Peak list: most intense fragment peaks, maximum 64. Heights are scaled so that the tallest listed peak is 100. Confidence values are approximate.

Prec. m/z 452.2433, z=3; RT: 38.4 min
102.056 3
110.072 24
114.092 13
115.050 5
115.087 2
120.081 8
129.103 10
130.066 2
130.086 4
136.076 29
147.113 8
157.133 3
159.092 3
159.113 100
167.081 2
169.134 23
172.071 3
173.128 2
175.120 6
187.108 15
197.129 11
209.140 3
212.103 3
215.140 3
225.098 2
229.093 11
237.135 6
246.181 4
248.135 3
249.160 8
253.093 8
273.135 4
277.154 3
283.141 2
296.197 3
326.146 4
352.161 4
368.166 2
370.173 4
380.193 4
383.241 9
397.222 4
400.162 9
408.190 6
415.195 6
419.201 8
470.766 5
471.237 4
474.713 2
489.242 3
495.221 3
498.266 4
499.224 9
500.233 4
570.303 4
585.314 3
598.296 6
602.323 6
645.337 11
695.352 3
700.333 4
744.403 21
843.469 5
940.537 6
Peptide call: SVGGNPVVFDHVK [secure, 99%]
Formula: C61H95N17O18; Precursor error: +2.9 ppm; Share of listed intensity explained: 68%; Bond coverage: 9 of 12; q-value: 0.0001
Explained peaks: 147.113 [y1 +K]; 246.181 [y2 +V]; 383.241 [y3 +H]; 498.266 [y4 +D]; 645.337 [y5 +F]; 744.403 [y6 +V]; 843.469 [y7 +V]; 470.766 [y8^2 +P]; 187.108 [b2 +SV]; 415.195 [b5 +GGN]; 129.103 [y1-H2O]; 130.086 [y1-NH3]; 283.141 [b4-H2O]; 495.221 [b6-NH3]; 159.113 [a2]; 115.050 [int(GG)]; 169.134 [int(PV-CO)]; 172.071 [int(GN)]; 197.129 [int(PV)]; 209.140 [int(HV-CO)]; 212.103 [int(NP)]; 225.098 [int(DH-CO)]; 229.093 [int(GGN)]; 237.135 [int(HV)]; 253.093 [int(DH)]; 296.197 [int(PVV)]; 326.146 [int(GGNP)]; 352.161 [int(DHV)]; 400.162 [int(FDH)]; 695.352 [int(PVVFDH)]; 110.072 [immonium H]; 120.081 [immonium F]

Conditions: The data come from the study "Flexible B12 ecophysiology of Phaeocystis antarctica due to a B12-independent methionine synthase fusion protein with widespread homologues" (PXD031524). Species: Phaeocystis antarctica. The proteins underwent trypsin digestion. MS instrument: Q Exactive.